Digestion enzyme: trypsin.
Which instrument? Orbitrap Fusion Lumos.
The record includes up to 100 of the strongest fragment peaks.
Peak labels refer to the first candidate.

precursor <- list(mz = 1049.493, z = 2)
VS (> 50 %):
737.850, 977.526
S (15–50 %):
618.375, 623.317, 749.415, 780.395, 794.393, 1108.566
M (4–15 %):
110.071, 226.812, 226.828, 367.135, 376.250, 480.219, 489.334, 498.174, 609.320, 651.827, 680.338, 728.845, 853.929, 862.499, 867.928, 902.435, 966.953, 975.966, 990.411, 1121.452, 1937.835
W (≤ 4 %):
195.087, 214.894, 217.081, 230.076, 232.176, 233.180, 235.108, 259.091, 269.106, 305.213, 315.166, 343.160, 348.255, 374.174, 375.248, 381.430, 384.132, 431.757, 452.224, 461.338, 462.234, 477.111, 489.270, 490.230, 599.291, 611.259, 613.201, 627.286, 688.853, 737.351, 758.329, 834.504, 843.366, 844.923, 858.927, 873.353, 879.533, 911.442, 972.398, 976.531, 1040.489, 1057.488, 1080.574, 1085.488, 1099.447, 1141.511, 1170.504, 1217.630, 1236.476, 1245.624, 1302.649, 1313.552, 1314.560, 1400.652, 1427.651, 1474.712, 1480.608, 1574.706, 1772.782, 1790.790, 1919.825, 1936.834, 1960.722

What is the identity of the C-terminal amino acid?
The residue is glutamate (E).

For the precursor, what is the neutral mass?
Neutral mass = 2 × (m/z − 1.00728) = 2096.971 Da.

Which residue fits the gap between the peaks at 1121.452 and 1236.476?
Spacing 115.024 -> aspartate (D), residue mass 115.027.

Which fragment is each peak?
737.850 is b11^2+, 977.526 is b6, 794.393 is b12^2+, 1108.566 is b7, 749.415 is b4, 618.375 is b3, 623.317 is b8^2+, 376.250 is b1, 651.827 is b9^2+, 110.071 is Imm-H, 862.499 is b5, 680.338 is b10^2+, 902.435 is b14-H2O^2+, 867.928 is b13^2+, 990.411 is y9, 728.845 is b11-H2O^2+, 489.334 is b2, 367.135 is int. HGGD, 1121.452 is y10, 966.953 is b15-H2O^2+, 975.966 is b15^2+, 1217.630 is a8, 1245.624 is b8, 1040.489 is p-H2O^2+, 343.160 is int. GGDL, 1236.476 is y11, 911.442 is b14^2+, 1080.574 is a7, 217.081 is int. SE, 269.106 is int. MH, 348.255 is a1, 259.091 is y2-H2O, 834.504 is a5, 972.398 is y9-H2O, 305.213 is whole tag, 230.076 is int. GGD, 235.108 is int. FS, 858.927 is b13-H2O^2+, 1302.649 is b9, 384.132 is int. DMH, 1480.608 is y13, 461.338 is a2, 195.087 is int. HG, 374.174 is int. LEM

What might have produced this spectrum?
[+304.2071]-ALEMIDMHGGDLFSEE (confidence 0.99)

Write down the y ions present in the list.
y9, y10, y11 and y13.